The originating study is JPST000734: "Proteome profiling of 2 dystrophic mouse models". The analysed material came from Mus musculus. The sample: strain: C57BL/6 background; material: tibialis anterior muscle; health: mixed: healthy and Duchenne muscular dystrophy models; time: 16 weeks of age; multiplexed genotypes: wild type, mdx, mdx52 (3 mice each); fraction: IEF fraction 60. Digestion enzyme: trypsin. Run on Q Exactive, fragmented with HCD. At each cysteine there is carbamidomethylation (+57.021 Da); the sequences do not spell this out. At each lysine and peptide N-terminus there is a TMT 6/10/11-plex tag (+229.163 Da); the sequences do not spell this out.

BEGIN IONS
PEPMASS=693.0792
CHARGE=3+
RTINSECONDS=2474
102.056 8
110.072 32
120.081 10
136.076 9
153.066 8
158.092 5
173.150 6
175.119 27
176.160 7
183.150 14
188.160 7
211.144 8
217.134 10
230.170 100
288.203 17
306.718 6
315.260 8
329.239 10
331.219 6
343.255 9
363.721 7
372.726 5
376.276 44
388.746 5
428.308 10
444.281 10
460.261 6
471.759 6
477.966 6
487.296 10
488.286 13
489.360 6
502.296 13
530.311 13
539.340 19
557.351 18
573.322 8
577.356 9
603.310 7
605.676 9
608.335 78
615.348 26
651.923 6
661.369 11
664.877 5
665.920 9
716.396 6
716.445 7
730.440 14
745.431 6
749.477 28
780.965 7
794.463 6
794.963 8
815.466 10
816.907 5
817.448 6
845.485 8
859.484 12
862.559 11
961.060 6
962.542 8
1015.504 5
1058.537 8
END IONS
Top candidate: TEGKEPDIPLYK - confident
PTMs: only the fixed ones
Formula: C87[13C]12H160N17[15N]3O27
Precursor mass error: +4.0 ppm
Bonds covered: 7 of 11
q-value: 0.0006
Observed mass: 2076.216 Da
Stretches of unproven order: G3-E5, P6-D7, P9-L10
Annotated peaks: {"whole tag": 230.170, "b7 2+": 608.335, "y1": 376.276, "y4": 749.477, "y2": 539.340, "b5 2+": 502.296, "y5": 862.559, "internal-IPLY": 487.296, "immonium Y": 136.076, "immonium E": 102.056, "b1": 331.219, "b2": 460.261, "b8 2+": 664.877}